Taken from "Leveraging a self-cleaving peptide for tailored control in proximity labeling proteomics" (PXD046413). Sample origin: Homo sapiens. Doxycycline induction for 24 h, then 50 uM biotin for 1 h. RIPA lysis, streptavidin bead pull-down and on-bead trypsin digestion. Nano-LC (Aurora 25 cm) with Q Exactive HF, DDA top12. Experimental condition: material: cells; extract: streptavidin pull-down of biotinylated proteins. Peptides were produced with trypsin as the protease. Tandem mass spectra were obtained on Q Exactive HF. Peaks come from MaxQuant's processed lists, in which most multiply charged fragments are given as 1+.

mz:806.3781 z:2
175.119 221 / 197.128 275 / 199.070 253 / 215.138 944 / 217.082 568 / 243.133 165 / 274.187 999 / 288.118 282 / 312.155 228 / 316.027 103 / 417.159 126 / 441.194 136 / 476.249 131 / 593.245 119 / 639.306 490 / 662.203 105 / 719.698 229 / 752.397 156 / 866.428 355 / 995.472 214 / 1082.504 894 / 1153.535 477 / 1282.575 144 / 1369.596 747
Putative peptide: EISEASENIYSDVR (99%)
Mods: none; Formula: C67H106N18O28; Matched intensity: 90%; Source protein: Protein ELYS (AHCTF1, Q8WYP5); Taxon: Homo sapiens; Measured neutral mass: 1610.742 Da; Residues the ladder does not order: E1-I2, S11-D12
Fragment assignments:
- 175.119: y1
- 199.070: SE-H2O internal
- 215.138: a2
- 217.082: SE internal
- 243.133: b2
- 274.187: y2
- 288.118: SEA internal
- 312.155: b3-H2O
- 417.159: EASE internal
- 441.194: b4-H2O
- 476.249: y4
- 639.306: y5
- 752.397: y6
- 866.428: y7
- 995.472: y8
- 1082.504: y9
- 1153.535: y10
- 1282.575: y11
- 1369.596: y12